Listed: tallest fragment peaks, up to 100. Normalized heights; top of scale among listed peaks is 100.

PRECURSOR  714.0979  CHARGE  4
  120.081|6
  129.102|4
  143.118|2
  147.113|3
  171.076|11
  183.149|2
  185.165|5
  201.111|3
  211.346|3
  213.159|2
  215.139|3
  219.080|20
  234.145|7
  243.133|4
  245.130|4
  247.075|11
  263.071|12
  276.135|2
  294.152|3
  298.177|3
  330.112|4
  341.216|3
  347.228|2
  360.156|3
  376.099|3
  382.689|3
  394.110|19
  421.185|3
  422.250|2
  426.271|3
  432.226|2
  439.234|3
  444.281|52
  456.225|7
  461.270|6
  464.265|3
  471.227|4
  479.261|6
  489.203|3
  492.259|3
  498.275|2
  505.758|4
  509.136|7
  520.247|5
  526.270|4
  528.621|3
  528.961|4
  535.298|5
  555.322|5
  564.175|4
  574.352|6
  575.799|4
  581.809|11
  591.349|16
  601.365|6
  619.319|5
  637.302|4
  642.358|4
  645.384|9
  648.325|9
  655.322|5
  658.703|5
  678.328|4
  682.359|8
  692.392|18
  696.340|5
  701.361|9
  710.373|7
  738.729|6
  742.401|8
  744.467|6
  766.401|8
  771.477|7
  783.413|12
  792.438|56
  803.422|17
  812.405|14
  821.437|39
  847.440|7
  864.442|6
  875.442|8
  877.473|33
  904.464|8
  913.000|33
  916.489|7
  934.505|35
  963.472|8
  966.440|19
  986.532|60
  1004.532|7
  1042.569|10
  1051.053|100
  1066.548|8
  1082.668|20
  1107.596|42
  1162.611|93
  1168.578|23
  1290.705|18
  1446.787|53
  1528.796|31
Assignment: DMM[Oxidation]DMLEFAGLHGVKPMIETFPLSK - 60%; alternatively DM[Oxidation]MDMLEFAGLHGVKPMIETFPLSK - 35%
The peaks do not settle the modification site.
Source protein: Enoyl reductase (ER) domain-containing protein (PPAR00522_LOCUS15430, A0A7S0VAU5) | Location: 375-399 | Measured neutral mass: 2852.362 Da
Peaks accounted for (top candidate): 1051.053 y19^2+; 1162.611 y10; 986.532 y18^2+; 792.438 y14^2+; 1446.787 y13; 444.281 y4; 1107.596 y20^2+; 821.437 y7; 934.505 y8; 877.473 y16^2+; 913.000 y17^2+; 219.080 a2; 394.110 b3; 1290.705 y11; 692.392 y6; 803.422 y7-H2O; 591.349 y5; 783.413 y14-H2O^2+; 581.809 y10^2+; 247.075 b2; 234.145 y2; 509.136 b4; 738.729 y20^3+; 120.081 immonium F; 330.112 b3-CH4SO; 471.227 int(PMIE); 243.133 int(LE); 129.102 y1-H2O; 245.130 int(ML); 528.621 y14^3+; 376.099 b3-H2O; 298.177 int(PLS); 147.113 y1; 489.203 int(DMLE); 215.139 int(LE-CO); 426.271 y4-H2O; 360.156 int(DML); 294.152 int(HGV); 422.250 int(HGVK); 276.135 int(FAG); 347.228 y3

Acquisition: Sample source (organism): Polytomella sp. SAG 198.80. Conditions of this sample: strain: SAG 198.80; material: cells; medium: HBP medium with butyrate (1 gC/L); time: exponential growth phase. Proteins were cut into peptides with trypsin. Instrument | Q Exactive HF.